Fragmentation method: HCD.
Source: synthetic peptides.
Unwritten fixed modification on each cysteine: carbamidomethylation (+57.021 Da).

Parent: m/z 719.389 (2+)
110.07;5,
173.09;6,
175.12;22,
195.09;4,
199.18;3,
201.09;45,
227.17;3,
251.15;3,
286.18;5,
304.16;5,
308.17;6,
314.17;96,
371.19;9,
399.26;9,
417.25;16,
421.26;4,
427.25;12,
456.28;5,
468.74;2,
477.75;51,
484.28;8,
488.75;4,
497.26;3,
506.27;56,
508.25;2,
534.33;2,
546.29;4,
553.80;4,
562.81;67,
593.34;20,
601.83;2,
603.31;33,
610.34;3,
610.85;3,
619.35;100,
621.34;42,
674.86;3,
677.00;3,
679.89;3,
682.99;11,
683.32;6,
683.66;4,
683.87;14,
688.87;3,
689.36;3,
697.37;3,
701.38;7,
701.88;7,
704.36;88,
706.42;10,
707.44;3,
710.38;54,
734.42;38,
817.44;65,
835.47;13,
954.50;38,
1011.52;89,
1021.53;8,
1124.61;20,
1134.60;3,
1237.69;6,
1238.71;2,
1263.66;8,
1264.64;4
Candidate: AELLGHLTGELER, probability 99%
Monoisotopic mass: 1436.7623 Da
Explained intensity: 93%
Cleavages seen: 12 of 12
Measured neutral mass: 1436.763 Da
Fragment assignments: 110.07 = imm H, 173.09 = a2, 175.12 = y1, 195.09 = internal-GH, 199.18 = internal-LL-CO, 201.09 = b2, 227.17 = internal-LL, 251.15 = internal-HL, 286.18 = a3, 304.16 = y2, 308.17 = internal-LGH, 314.17 = b3, 399.26 = a4, 417.25 = y3, 421.26 = internal-LLGH, 427.25 = b4, 456.28 = a5, 477.75 = y8 2+, 484.28 = b5, 497.26 = y9-H2O 2+, 506.27 = y9 2+, 546.29 = y4, 553.80 = y10-H2O 2+, 562.81 = y10 2+, 593.34 = a6, 603.31 = y5, 610.34 = y11-H2O 2+, 619.35 = y11 2+, 621.34 = b6, 674.86 = y12-H2O 2+, 683.87 = y12 2+, 704.36 = y6, 706.42 = a7, 710.38 = p-H2O 2+, 734.42 = b7, 817.44 = y7, 835.47 = b8, 954.50 = y8, 1011.52 = y9, 1021.53 = b10, 1124.61 = y10, 1237.69 = y11, 1263.66 = b12